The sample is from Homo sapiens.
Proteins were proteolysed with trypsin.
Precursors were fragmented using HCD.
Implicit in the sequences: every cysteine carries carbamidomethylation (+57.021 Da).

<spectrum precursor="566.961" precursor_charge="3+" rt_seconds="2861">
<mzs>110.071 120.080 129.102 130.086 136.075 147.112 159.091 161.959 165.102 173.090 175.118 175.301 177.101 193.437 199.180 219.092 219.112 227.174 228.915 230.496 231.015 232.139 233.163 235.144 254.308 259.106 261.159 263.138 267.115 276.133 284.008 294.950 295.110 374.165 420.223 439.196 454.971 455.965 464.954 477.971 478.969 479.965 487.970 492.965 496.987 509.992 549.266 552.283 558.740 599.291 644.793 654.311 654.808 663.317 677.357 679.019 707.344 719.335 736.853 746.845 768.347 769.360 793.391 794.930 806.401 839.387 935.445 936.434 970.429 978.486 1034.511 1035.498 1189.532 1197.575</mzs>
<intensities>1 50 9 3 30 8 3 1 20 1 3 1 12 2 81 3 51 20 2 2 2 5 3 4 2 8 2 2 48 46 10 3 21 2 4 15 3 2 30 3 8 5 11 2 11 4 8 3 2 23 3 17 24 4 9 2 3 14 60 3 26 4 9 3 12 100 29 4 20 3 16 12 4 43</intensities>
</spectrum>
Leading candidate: LIFQYVEEKESWK
Estimated confidence: confident, 99%
PTMs: none
Explained intensity: 53%
Bond coverage: 11 of 12
Protein: Outer kinetochore KNL1 complex subunit KNL1 (KNL1, Q8NG31)
Protein positions: 2201-2213
Taxon: Homo sapiens
Order not fixed by the main ion series: S11-W12
Ions assigned:
ion	m/z
a2	199.18
y11²⁺	736.85
imm. F	120.08
int(FQ)	276.13
y9	1197.58
imm. Y	136.08
y7	935.45
y10-NH3²⁺	654.81
y9²⁺	599.29
b2	227.17
y10-H2O²⁺	654.31
y8	1034.51
int(FQY)	439.20
y6	806.40
y1-H2O	129.10
y12²⁺	793.39
y5	677.36
y4	549.27
y1	147.11
y10²⁺	663.32
y3	420.22
int(YV-CO)	235.14
int(IFQY)	552.28
y1-NH3	130.09
int(IF-CO)	233.16
imm. W	159.09
int(YV)	263.14
int(IF)	261.16